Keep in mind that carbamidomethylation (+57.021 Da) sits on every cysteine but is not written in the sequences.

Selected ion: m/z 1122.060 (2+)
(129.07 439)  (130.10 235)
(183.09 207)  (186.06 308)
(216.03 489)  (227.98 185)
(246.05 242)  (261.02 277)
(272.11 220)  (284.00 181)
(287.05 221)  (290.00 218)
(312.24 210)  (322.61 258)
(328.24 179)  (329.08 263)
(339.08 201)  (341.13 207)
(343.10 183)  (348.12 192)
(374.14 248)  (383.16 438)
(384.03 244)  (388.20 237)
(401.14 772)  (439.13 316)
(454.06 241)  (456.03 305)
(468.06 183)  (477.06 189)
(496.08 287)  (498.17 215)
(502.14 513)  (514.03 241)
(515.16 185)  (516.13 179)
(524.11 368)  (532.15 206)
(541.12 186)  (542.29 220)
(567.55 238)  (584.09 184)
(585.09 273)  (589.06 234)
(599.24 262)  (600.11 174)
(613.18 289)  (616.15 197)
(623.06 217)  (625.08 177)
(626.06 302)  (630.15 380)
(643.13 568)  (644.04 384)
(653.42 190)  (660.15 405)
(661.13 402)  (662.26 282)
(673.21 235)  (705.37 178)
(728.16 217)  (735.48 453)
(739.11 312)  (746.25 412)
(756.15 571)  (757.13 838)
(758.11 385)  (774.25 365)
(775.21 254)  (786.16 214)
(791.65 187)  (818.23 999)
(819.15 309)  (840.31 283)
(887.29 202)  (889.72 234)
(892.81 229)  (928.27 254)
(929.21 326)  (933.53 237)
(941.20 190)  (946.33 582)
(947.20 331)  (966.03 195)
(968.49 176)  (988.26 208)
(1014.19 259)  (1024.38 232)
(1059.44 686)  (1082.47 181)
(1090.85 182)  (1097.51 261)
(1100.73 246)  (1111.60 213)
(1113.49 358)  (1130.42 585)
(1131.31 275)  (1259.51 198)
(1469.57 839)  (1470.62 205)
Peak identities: y3 at 388.20 | y4 at 502.14 | y5 at 630.15 | y7 at 818.23 | y8 at 946.33 | y9 at 1059.44 | y10 at 1130.42 | y11 at 1259.51 | y13 at 1469.57 | y13^2 at 735.48 | b2 at 216.03 | b4 at 401.14 | b5 at 532.15 | b7 at 774.25 | y1-H2O at 129.07 | y5-NH3 at 613.18 | y8-H2O at 928.27 | b4-H2O at 383.16 | b5-H2O at 514.03 | b6-H2O at 643.13 | b7-H2O at 756.15 | b7-NH3 at 757.13 | a7 at 746.25 | b7-NH3 isotope at 758.11 | y7 isotope at 819.15 | y8 isotope at 947.20 | y10 isotope at 1131.31 | y13 isotope at 1470.62
ID: NTGQMELPLEALQGMQNLQK
Confidence: firm
Alternatives: nothing close
Modifications: none; Molecular formula: C94H159N27O32S2; Theoretical neutral mass: 2242.1086 Da; Explained intensity: 43%; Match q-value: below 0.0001; Neutral mass: 2242.105 Da; Stretches of unproven order: N1-T2, G3-Q4, E6-L7, P8-L9, G14-M15, L18-K20

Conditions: The study's record names Drosophila melanogaster and Homo sapiens. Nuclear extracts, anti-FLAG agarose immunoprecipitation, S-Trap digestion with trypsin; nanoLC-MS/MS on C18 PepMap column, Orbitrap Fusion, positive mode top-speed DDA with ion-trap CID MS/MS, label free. Sample conditions: strain: S2. Enzyme used for proteolysis: trypsin. Run on Orbitrap Fusion. Fragment m/z values are accurate only to about 0.5.